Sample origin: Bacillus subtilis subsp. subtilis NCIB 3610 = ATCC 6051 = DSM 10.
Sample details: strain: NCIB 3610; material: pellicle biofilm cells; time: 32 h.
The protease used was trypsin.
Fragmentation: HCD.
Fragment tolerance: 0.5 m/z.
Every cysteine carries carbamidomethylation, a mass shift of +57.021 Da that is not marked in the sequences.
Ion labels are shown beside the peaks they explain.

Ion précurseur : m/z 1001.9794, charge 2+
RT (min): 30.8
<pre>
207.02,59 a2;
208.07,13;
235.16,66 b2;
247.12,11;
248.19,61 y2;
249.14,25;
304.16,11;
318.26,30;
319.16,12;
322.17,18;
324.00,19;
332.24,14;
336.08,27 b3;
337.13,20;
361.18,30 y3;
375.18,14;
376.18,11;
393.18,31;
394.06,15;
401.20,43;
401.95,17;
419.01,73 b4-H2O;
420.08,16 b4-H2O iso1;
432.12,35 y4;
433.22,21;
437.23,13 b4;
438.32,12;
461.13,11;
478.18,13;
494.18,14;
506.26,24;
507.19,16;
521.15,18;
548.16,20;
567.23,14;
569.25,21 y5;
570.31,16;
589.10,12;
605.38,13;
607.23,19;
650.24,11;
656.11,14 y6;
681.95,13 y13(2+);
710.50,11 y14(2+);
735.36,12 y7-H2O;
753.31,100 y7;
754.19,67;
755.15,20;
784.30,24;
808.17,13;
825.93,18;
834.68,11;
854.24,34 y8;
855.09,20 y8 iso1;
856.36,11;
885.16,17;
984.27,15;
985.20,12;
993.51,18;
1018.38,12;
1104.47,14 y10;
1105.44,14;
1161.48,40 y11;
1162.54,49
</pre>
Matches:
1. AYTTFGNSGSYTPSHAITK (0.99)
Mods: none
Elemental formula: C89H131N23O30
Theoretical neutral mass: 2001.9432 Da
Error: +0.5 ppm
Explained intensity: 44%
Bonds covered: 14 of 18
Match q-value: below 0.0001
Organism: Bacillus subtilis
Neutral mass: 2001.944 Da
Residues the ladder does not order: A1-Y2, N7-S8, S10-Y11, T18-K19